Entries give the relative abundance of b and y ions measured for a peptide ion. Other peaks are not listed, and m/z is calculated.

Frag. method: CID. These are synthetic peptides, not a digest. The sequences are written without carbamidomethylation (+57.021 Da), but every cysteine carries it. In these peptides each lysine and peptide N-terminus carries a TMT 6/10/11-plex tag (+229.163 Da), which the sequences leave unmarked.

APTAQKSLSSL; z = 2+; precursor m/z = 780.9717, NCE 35
301.2073=38% b1
398.2601=1% b2
496.3029=1% y7++
499.3078=4% b3
506.2820=2% y5
528.3343=14% b6++
570.3448=7% b4
571.8503=20% b7++
628.3923=40% b8++
630.8717=26% y10++
671.9084=52% b9++
698.4034=8% b5
715.4244=100% b10++
863.5400=11% y6
991.5985=8% y7
1055.6614=2% b6
1062.6356=7% y8
1142.6934=2% b7
1163.6833=4% y9
1260.7361=80% y10

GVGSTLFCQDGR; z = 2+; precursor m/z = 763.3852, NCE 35
232.1404=29% y2
287.1917=12% b1
347.1674=3% y3
386.2601=15% b2
443.2816=8% b3
475.2259=3% y4
530.3136=15% b4
570.7587=2% y10++
620.2930=3% y11++
631.3613=25% b5
635.2566=12% y5
744.4453=38% b6
782.3250=12% y6
891.5137=39% b7
895.4091=14% y7
996.4567=10% y8
1051.5444=14% b8
1083.4888=7% y9
1140.5103=37% y10
1179.6029=9% b9
1239.5786=7% y11
1294.6299=100% b10
1351.6514=8% b11

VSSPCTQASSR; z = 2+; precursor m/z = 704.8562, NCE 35
262.1510=2% y2
329.2386=32% b1
349.1830=3% y3
405.1822=2% y7++
416.2707=22% b2
420.2201=7% y4
453.7085=4% y8++
497.2245=1% y9++
503.3027=39% b3
548.2787=8% y5
600.3555=5% b4
649.3264=8% y6
760.3861=13% b5
809.3571=4% y7
861.4338=11% b6
906.4098=52% y8
989.4924=20% b7
993.4418=26% y9
1060.5294=14% b8
1080.4739=100% y10
1147.5615=6% b9
1234.5935=9% b10

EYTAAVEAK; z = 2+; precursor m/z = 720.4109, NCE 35
359.2128=53% b1
376.2757=40% y1
447.3128=100% y2
522.2761=49% b2
576.3555=80% y3
623.3238=51% b3
675.4238=64% y4
694.3609=66% b4
746.4610=71% y5
765.3980=88% b5
817.4981=61% y6
864.4664=80% b6
918.5458=71% y7
993.5090=91% b7
1064.5461=32% b8
1081.6091=81% y8

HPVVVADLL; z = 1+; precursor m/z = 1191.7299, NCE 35
367.2291=15% b1
464.2819=2% b2
563.3503=17% b3
662.4187=30% b4
761.4871=35% b5
825.5081=10% y8
832.5242=20% b6
947.5512=100% b7
1060.6353=61% b8

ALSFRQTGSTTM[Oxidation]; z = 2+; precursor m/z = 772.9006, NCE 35
613.2498=3% y6
648.3918=1% b4
690.3777=2% b11++
741.3083=100% y7

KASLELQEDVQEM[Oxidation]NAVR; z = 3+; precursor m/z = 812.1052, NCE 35
345.2245=7% y3
373.2523=5% b3++
429.7943=10% b4++
459.2674=10% y4
481.7398=5% y8++
494.3156=54% b5++
550.8576=27% b6++
587.4281=5% b1
606.3028=10% y5
614.8869=59% b7++
658.4652=7% b2
667.8039=12% y11++
679.4082=51% b8++
724.3459=5% y12++
735.3454=15% y6
736.9217=100% b9++
745.4973=5% b3
786.4559=49% b10++
788.8672=5% y13++
845.4092=2% y14++
850.4852=29% b11++
858.5813=2% b4
863.4040=22% y7
888.9253=2% y15++
915.0065=24% b12++
962.4724=20% y8
987.6239=15% b5
988.5242=15% b13++
1045.5457=10% b14++
1077.4994=17% y9
1081.0642=7% b15++
1100.7080=10% b6
1130.5984=20% b16++
1206.5419=12% y10
1228.7666=5% b7
1334.6005=5% y11
1447.6846=2% y12
1571.9045=2% b10